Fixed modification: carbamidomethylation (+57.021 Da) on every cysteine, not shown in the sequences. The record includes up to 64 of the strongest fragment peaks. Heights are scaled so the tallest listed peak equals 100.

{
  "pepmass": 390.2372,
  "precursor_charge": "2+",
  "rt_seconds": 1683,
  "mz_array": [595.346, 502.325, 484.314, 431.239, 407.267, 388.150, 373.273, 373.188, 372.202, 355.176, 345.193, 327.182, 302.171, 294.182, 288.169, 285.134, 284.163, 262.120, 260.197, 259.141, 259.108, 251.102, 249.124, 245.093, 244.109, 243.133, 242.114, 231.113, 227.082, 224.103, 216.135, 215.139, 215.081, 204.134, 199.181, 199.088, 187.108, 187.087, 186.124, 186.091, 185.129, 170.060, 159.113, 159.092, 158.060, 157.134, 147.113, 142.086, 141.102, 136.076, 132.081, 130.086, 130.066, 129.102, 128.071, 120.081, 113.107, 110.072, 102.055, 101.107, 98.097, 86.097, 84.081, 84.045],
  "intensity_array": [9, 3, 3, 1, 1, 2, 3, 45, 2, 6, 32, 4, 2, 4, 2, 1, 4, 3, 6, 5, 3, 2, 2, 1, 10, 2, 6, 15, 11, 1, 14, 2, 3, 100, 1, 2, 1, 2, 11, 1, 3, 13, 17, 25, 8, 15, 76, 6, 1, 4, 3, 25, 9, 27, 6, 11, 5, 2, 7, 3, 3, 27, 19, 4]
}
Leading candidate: ALSTLFK
Assignment confidence: 0.90
Runners-up: none in contention
Elemental formula: C37H62N8O10; Theoretical neutral mass: 778.4589 Da; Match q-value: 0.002; Precursor neutral mass: 778.460 Da
Peak identities: 147.113 (y1 +K), 294.182 (y2 +F), 407.267 (y3 +L), 595.346 (y5 +ST), 185.129 (b2 +AL), 129.102 (y1-H2O), 130.086 (y1-NH3), 157.134 (a2), 284.163 (internal LST-H2O), 302.171 (internal LST), 84.081 (imm K-NH3), 86.097 (imm L/I), 101.107 (imm K), 120.081 (imm F)

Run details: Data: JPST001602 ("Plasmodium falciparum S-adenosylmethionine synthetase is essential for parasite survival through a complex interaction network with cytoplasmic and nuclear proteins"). Conditions of this sample: organism: Plasmodium falciparum; strain: NF54; extract: streptavidin pull-down of biotinylated proteins; method: nanoLC-MS/MS Orbitrap Exploris 480 DDA positive mode. Protease for the digest: trypsin. The fragmentation method was HCD.